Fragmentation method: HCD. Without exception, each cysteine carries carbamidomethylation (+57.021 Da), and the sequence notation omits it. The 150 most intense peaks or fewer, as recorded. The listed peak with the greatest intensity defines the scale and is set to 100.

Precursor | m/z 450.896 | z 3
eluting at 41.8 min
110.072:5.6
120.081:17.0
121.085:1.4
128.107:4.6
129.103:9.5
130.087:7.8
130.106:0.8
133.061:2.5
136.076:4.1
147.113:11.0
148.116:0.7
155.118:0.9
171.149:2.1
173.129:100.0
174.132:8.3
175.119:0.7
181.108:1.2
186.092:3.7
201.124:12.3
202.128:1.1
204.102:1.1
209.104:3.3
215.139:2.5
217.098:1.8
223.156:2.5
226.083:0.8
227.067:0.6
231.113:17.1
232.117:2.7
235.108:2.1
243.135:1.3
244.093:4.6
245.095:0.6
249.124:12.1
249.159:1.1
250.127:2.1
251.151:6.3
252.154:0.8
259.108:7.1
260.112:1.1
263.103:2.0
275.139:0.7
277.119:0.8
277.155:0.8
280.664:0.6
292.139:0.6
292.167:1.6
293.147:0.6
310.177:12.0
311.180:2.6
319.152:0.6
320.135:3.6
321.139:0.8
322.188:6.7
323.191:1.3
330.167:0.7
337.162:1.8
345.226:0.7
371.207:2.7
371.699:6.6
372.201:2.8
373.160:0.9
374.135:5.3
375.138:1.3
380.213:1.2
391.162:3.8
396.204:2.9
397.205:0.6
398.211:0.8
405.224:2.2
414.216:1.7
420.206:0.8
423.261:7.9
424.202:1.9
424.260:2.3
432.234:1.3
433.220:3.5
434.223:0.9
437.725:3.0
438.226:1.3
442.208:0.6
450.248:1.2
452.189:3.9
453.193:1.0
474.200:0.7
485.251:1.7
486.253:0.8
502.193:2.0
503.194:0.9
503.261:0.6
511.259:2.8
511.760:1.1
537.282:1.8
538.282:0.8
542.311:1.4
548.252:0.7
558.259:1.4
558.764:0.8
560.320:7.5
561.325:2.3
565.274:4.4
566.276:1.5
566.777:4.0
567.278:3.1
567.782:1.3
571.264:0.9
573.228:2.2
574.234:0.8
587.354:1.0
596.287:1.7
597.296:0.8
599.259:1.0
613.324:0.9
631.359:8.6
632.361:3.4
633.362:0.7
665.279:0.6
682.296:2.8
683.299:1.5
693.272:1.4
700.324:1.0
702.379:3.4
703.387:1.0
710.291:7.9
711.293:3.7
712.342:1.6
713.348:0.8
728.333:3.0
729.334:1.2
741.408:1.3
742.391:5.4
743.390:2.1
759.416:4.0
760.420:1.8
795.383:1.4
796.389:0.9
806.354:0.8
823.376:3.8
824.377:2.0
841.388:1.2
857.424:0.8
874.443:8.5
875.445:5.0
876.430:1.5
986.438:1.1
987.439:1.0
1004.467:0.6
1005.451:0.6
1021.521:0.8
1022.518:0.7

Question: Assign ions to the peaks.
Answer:
110.07,imm H
120.08,imm F
121.09,imm F M+1
129.10,y1-H2O
130.09,y1-NH3
130.11,y1-H2O M+1
136.08,imm Y
147.11,y1
148.12,y1 M+1
173.13,a2
174.13,a2 M+1
181.11,internal-AH-CO
201.12,b2
202.13,b2 M+1
209.10,internal-AH
215.14,internal-LE-CO
223.16,internal-HL-CO
235.11,internal-FD-CO
243.14,internal-LE
244.09,internal-DQ
245.10,internal-DQ M+1
249.12,internal-EF-CO
249.16,internal-LY-CO
250.13,internal-EF-CO M+1
251.15,internal-HL
252.15,internal-HL M+1
259.11,internal-EF-H2O
260.11,internal-EF-H2O M+1
263.10,internal-FD
277.12,internal-EF
277.16,internal-LY
280.66,y4++
292.17,y2-H2O
293.15,y2-NH3
310.18,y2
311.18,y2 M+1
322.19,internal-AHL
323.19,internal-AHL M+1
330.17,b3
337.16,internal-QAH
371.70,y6-NH3++
372.20,y6-NH3++ M+1
380.21,y6++
391.16,internal-FDQ
414.22,internal-HLY
423.26,y3
437.73,y7++
438.23,y7++ M+1
450.25,internal-QAHL
452.19,internal-DQAH
453.19,internal-DQAH M+1
485.25,internal-AHLY
486.25,internal-AHLY M+1
511.26,y8++
511.76,y8++ M+1
542.31,y4-H2O
560.32,y4
561.33,y4 M+1
566.78,y9-H2O++
567.28,y9-H2O++ M+1
567.78,y9-H2O++ M+2
631.36,y5
632.36,y5 M+1
633.36,y5 M+2
742.39,y6-NH3
743.39,y6-NH3 M+1
759.42,y6
760.42,y6 M+1
857.42,y7-NH3
874.44,y7
875.45,y7 M+1
1021.52,y8
1022.52,y8 M+1

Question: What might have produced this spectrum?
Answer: SLEFDQAHLYK
Posterior probability: 99%

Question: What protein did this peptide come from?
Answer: 5'-nucleotidase domain-containing protein 2 (NT5DC2, Q9H857), residues 207 to 217.

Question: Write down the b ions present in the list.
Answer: b2 and b3.

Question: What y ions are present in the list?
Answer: y1, y2, y3, y4, y5, y6, y7 and y8.